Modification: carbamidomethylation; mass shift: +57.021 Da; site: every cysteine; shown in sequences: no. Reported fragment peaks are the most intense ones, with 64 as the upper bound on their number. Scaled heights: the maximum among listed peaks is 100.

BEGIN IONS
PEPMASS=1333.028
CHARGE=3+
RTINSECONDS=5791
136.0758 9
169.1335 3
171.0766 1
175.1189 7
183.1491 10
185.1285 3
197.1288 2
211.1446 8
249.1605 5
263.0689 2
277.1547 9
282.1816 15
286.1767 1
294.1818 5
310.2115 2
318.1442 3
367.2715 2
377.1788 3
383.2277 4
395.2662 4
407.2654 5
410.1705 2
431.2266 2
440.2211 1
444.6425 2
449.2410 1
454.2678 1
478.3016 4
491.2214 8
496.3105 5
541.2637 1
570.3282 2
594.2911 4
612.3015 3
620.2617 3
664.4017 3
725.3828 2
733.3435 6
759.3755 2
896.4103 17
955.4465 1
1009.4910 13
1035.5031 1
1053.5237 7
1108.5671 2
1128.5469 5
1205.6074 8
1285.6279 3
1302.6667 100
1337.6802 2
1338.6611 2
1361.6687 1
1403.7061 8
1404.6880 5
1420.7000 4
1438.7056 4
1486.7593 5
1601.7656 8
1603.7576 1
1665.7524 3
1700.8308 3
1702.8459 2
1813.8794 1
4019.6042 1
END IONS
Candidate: LYYTALDNVGNLTPIALTSVIVDM[Oxidation]TPPVIYLENSDR [high, 99%]
Molecular formula: C180H286N42O58S | Calculated monoisotopic mass: 3996.0442 Da | Intensity explained: 86% | Protein match: Ig-like domain-containing protein (TPHV1_120073, A0A0B7GQT3) | Location: 191-226
Annotated peaks: Y immonium (136.0758), internal PV-CO (169.1335), y1 (175.1189), internal PI-CO (183.1491), internal AL (185.1285), internal PV (197.1288), internal PI (211.1446), a2 (249.1605), internal DM[Oxidation] (263.0689), b2 (277.1547), internal PIA (282.1816), internal TAL (286.1767), internal PPV (294.1818), internal PVI (310.2115), y3 (377.1788), internal TPIA (383.2277), internal PIAL (395.2662), internal PPVI (407.2654), b3 (440.2211), internal YTAL (449.2410), y4 (491.2214), internal PIALT (496.3105), b4 (541.2637), internal PPVIY (570.3282), b5-H2O (594.2911), b5 (612.3015), y5 (620.2617), b6 (725.3828), y6 (733.3435), y7 (896.4103), y8 (1009.4910), b9-H2O (1035.5031), b9 (1053.5237), y9 (1108.5671), y10 (1205.6074), y11-NH3 (1285.6279), y11 (1302.6667), b12 (1337.6802), y12 (1403.7061), b13-H2O (1420.7000), b13 (1438.7056), y13-CH4SO (1486.7593), y14 (1665.7524), b16-NH3 (1702.8459)

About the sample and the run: Sample details: material: cell pellet. Digest: trypsin. Data were collected on Q Exactive.